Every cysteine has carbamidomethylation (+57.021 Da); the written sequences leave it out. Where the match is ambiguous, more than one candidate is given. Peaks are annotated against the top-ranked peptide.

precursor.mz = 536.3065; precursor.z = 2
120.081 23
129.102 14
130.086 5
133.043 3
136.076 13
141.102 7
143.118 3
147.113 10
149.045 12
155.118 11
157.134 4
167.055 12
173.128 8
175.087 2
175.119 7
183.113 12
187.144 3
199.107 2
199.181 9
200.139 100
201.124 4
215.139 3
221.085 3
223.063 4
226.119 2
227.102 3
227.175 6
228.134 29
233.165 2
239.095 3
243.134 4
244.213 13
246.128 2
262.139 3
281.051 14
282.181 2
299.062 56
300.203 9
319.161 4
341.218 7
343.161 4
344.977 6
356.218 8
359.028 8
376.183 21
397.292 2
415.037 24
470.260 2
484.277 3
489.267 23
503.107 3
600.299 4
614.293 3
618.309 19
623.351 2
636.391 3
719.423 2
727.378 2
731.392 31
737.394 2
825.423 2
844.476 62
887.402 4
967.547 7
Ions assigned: 129.10: y1-H2O, 130.09: y1-NH3, 147.11: y1, 199.18: internal-IL-CO, 200.14: a2, 215.14: internal-LE-CO, 227.18: internal-IL, 228.13: b2, 243.13: internal-LE, 262.14: y2, 319.16: y3, 341.22: b3, 343.16: internal-IGGD, 356.22: internal-LLE, 376.18: y4, 489.27: y5, 600.30: y6-H2O, 618.31: y6, 731.39: y7, 844.48: y8
Match: NILLEIGGDK, probability 99%
Monoisotopic mass: 1070.5972 Da
Precursor error: +1.2 ppm
Share of listed intensity explained: 54%
Cleavages seen: 8 of 9
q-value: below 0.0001
Protein: Uncharacterized protein (EHI_105170, C4M122)
Protein positions: 91-100
Precursor neutral mass: 1070.598 Da
Residues whose order the peaks leave open: N1-I2

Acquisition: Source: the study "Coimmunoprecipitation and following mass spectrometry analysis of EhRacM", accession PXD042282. The sample analysed here came from Entamoeba histolytica HM-1:IMSS. Recorded for this sample: strain: HM-1:IMSS; material: trophozoites; genotype: HA-EhRacM overexpression; treatment: DSP crosslinking; medium: BIS medium; extract: anti-HA co-immunoprecipitation eluate. The protease used was trypsin. Mass spectrometer: Orbitrap Fusion Lumos.